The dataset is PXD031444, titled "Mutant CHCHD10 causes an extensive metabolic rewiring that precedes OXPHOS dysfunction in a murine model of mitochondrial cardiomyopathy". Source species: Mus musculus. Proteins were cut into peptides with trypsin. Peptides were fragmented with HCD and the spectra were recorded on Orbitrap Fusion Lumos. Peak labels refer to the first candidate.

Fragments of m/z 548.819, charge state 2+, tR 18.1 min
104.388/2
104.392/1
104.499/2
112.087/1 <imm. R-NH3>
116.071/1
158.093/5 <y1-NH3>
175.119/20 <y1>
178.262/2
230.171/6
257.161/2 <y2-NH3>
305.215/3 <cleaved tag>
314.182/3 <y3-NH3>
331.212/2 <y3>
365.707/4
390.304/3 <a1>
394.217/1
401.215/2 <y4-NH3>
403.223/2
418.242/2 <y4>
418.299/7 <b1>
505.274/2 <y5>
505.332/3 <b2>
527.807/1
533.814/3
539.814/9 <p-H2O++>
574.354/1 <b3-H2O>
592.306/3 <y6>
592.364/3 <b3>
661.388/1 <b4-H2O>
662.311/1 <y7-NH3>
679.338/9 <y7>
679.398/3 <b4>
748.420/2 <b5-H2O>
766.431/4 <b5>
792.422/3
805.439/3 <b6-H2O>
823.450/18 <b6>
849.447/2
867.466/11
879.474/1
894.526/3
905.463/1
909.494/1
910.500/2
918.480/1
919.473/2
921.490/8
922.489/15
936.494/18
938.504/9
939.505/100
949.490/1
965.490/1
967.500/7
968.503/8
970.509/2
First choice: (+304.21)-LSSSSGVR, probability 0.99
Share of listed intensity explained: 34% | Bond coverage: 7 of 7 | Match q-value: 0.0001 | From protein: Phosphoglucomutase-like protein 5 (Pgm5, Q8BZF8) | Precursor neutral mass: 1095.623 Da | Residues whose order the peaks leave open: none